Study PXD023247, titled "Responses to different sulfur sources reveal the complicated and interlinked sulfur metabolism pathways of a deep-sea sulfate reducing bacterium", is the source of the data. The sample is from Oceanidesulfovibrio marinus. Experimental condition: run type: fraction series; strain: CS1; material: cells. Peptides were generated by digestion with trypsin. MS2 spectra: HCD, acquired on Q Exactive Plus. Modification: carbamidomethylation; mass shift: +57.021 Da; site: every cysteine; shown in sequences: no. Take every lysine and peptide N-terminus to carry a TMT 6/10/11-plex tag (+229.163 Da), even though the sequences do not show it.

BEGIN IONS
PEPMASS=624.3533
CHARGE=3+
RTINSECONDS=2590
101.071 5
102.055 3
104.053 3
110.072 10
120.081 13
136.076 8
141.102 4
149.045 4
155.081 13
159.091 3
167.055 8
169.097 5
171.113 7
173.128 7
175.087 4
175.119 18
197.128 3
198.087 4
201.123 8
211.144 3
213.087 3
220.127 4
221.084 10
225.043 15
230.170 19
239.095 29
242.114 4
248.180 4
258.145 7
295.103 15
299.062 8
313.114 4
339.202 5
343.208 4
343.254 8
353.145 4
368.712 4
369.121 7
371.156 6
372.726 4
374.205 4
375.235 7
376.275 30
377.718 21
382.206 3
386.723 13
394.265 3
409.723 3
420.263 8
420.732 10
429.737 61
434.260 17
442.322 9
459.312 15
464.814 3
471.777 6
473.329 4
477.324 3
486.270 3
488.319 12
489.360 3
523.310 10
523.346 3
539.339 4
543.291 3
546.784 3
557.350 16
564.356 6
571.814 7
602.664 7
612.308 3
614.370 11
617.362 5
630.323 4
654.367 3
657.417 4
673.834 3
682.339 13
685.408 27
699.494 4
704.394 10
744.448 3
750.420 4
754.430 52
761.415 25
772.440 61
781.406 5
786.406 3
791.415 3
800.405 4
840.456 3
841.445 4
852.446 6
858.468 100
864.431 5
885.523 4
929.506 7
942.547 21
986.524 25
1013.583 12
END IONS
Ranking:
1) LVDGASLGAPGSEISLR [0.99]
Cleavages seen: 15 of 16
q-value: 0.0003
Peptide ends: one end was not made by the enzyme
Order not fixed by the main ion series: S15-L16
Fragment ions: 175.119 is y1+ | 375.235 is y3+ | 488.319 is y4+ | 617.362 is y5+ | 704.394 is y6+ | 761.415 is y7+ | 858.468 is y8+ | 429.737 is y8++ | 929.506 is y9+ | 986.524 is y10+ | 343.254 is b1+ | 442.322 is b2+ | 557.350 is b3+ | 614.370 is b4+ | 685.408 is b5+ | 772.440 is b6+ | 885.523 is b7+ | 942.547 is b8+ | 1013.583 is b9+ | 840.456 is y8-H2O+ | 841.445 is y8-NH3+ | 420.732 is y8-H2O++ | 539.339 is b3-H2O+ | 754.430 is b6-H2O+ | 657.417 is a5+ | 744.448 is a6+ | 141.102 is int AP-CO | 155.081 is int PG | 169.097 is int AP | 171.113 is int LG | 173.128 is int SL-CO | 201.123 is int SL | 242.114 is int PGS | 258.145 is int SLG | 339.202 is int LGAP | 371.156 is int PGSE | 102.055 is E immonium | 230.170 is cleaved tag